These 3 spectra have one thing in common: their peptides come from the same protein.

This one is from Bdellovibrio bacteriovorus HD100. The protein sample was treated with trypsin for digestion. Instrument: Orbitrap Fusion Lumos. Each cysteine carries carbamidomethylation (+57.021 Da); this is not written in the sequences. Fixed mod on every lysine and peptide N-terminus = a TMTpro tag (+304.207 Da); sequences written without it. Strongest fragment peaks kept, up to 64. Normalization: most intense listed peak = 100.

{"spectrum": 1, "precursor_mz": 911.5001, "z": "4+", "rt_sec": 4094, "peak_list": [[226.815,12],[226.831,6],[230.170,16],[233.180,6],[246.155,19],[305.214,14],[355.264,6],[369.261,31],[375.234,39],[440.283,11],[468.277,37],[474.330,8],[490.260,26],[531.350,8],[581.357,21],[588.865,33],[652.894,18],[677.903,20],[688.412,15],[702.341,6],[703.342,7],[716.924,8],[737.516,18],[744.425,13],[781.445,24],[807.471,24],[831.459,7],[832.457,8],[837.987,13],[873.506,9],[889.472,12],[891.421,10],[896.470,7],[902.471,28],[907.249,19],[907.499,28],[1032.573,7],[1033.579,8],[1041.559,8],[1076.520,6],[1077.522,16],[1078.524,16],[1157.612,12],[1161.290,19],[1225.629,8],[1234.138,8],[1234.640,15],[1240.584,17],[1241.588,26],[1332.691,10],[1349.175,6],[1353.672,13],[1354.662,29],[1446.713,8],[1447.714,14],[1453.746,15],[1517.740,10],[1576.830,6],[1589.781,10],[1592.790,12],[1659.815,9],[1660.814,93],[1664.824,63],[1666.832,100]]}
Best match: KPLNDQAGELANENADKDYASLVVR (very high, 99%)
Annotated peaks:
b5^2: 588.865
b1^2: 369.261
precursor-NH3^4 M+1: 907.499
y7: 807.471
b9^2: 781.445
y9^2: 677.903
precursor-NH3^4: 907.249
b1: 737.516
b6^2: 652.894
y24^2: 1453.746
b7^2: 688.412
y20^2 M+1: 1234.640
tag ion: 305.214
b10^2: 837.987
b11^2: 873.506
y16^2: 1041.559
b4^2: 531.350
y20^2: 1234.138
y20-NH3^2: 1225.629
b8^2: 716.924
b3^2: 474.330

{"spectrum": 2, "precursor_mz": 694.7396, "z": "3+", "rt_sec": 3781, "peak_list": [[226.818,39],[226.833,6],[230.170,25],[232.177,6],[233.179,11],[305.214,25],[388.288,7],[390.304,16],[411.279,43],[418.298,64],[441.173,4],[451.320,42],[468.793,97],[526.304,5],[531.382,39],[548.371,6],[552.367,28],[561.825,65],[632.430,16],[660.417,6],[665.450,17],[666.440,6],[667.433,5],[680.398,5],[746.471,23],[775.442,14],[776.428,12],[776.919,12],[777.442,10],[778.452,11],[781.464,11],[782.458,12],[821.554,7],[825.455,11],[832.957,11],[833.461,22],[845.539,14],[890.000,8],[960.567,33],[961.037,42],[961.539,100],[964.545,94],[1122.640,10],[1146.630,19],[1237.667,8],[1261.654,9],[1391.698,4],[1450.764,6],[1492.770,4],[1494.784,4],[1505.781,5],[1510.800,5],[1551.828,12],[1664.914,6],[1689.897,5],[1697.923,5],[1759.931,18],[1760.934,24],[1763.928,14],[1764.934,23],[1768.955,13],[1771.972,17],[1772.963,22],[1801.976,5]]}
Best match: LITNVDADDRITK (very high, 99%)
Annotated peaks:
y5^2: 468.793
y7^2: 561.825
b1: 418.298
y4^2: 411.279
y1: 451.320
b2: 531.382
b6: 960.567
y2: 552.367
tag ion: 305.214
b4: 746.471
b8: 1146.630
y3: 665.450
b3: 632.430
a1: 390.304
b5: 845.539
y11: 1551.828
y12^2: 832.957
y7: 1122.640
b9: 1261.654
y8: 1237.667
y4: 821.554
y12: 1664.914
y6^2: 526.304

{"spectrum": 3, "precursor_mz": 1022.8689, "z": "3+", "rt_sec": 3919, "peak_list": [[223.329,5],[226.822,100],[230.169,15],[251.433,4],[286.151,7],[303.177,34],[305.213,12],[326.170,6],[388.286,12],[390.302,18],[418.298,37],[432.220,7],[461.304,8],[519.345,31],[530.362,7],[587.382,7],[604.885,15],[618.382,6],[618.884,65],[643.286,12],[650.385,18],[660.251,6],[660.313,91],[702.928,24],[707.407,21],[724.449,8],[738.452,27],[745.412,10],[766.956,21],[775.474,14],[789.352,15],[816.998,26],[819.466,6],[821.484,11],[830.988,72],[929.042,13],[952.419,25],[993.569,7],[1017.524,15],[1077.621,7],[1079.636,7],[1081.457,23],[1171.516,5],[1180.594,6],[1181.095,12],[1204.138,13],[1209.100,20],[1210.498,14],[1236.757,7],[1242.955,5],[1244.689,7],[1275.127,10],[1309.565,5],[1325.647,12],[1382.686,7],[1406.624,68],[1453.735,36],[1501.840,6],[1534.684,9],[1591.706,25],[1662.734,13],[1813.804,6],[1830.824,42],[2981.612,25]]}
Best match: LTMGPKPAAGQPVEEYEPMEQR (very high, 99%)
Annotated peaks:
y5: 660.313
b11^2: 830.988
y11: 1406.624
b6^2: 618.884
y16: 1830.824
b1: 418.298
y2: 303.177
b2: 519.345
b9^2: 738.452
y13: 1591.706
y7: 952.419
b8^2: 702.928
y8: 1081.457
b4: 707.407
b10^2: 766.956
y19^2: 1209.100
b3: 650.385
a1: 390.302
y6: 789.352
y9: 1210.498
b13^2: 929.042
b17^2: 1204.138
y14: 1662.734
y5-NH3: 643.286
tag ion: 305.213
y18^2 M+1: 1181.095
y12: 1534.684
b6: 1236.757
y2-NH3: 286.151
internal PK: 530.362
internal GPK: 587.382
y3: 432.220
b14^2: 993.569
y18^2: 1180.594
y16-NH3: 1813.804
internal PVE: 326.170
y10: 1309.565

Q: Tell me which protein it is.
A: Cell wall-binding protein associated metalloendopeptidase (Bd0398, Q6MQR2).

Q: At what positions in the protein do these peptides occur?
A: LITNVDADDRITK (99-111), LTMGPKPAAGQPVEEYEPMEQR (112-133), KPLNDQAGELANENADKDYASLVVR (150-174).

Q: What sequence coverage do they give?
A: 18% of the protein: 60 of 334 residues.